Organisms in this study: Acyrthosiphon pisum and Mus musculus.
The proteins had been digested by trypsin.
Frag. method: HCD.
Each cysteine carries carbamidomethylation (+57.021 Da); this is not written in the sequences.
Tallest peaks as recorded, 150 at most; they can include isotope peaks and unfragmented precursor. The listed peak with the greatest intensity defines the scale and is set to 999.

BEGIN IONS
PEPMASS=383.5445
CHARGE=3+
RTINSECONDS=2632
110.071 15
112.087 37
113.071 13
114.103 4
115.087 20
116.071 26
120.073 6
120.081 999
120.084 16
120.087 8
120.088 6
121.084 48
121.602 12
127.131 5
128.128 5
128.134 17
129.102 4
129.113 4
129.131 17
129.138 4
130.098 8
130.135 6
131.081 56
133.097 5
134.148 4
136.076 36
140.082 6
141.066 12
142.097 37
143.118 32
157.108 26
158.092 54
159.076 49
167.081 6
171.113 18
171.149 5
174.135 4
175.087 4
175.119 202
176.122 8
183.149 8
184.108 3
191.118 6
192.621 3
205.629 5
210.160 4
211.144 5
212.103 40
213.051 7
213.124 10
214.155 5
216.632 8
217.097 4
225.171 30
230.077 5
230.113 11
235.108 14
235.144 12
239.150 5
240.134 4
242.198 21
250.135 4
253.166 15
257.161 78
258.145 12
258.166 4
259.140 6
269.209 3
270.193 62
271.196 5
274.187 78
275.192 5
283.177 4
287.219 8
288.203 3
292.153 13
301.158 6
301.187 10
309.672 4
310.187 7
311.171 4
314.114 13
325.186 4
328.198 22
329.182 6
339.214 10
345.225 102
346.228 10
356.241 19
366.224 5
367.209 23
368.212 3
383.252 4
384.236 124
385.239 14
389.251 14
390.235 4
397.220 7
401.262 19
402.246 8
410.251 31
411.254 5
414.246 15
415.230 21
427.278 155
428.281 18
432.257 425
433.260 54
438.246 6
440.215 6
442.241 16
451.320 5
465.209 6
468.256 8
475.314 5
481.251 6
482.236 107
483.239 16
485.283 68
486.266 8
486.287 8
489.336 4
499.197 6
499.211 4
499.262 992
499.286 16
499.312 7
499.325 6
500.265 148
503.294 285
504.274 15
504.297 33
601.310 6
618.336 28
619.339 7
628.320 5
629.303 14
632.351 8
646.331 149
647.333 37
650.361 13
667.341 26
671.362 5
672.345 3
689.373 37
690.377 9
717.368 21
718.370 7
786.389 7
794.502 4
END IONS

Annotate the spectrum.
y1 +R at 175.119, y2 +V at 274.187, y3 +A at 345.225, y4 +S at 432.257, y4(2+) at 216.632, y5 +A at 503.294, y6 +F at 650.361, y8(2+) +ND at 440.215, b2 +RL at 270.193, b3(2+) +N at 192.621, b4 +D at 499.262, b4(2+) at 250.135, b5 +F at 646.331, b6 +A at 717.368, y1-H2O at 157.108, y1-NH3 at 158.092, y2-NH3 at 257.161, y3-NH3 at 328.198, y4-H2O at 414.246, y4-NH3 at 415.230, y5-H2O at 485.283, y5-NH3 at 486.266, y6-H2O at 632.351, b2-NH3 at 253.166, b3-H2O at 366.224, b3-NH3 at 367.209, b3-NH3(2+) at 184.108, b4-H2O at 481.251, b4-NH3 at 482.236, b5-H2O at 628.320, b5-NH3 at 629.303, b7-H2O at 786.389, a1 at 129.113, a2 at 242.198, a3 at 356.241, a5 at 618.336, a6 at 689.373, int. AS-CO at 131.081, int. AS-H2O at 141.066, int. AV-CO at 143.118, int. AS at 159.076, int. AV at 171.113, int. ASA-H2O at 212.103, int. ND at 230.077, int. ASA at 230.113, int. SAV-H2O at 240.134, int. SAV at 258.145, int. ASAV at 329.182, imm(R-NH3) at 112.087, imm(F) at 120.081, y1 M+1 at 176.122, y2-NH3 M+1 at 258.166, b2 M+1 at 271.196, y2 M+1 at 275.192, y3 M+1 at 346.228, b3-NH3 M+1 at 368.212, y4 M+1 at 433.260, b4-NH3 M+1 at 483.239, y5-H2O M+1 at 486.287, y5 M+1 at 504.297, a5 M+1 at 619.339, b5 M+1 at 647.333, a6 M+1 at 690.377, b6 M+1 at 718.370

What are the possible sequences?
RLNDFASAVR 0.99

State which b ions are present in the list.
b2, b3, b4, b5 and b6.

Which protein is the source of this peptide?
Cytochrome c oxidase subunit 5A, mitochondrial (Cox5a, P12787, Mus musculus), residues 94 to 103.

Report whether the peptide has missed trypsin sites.
1: after R1.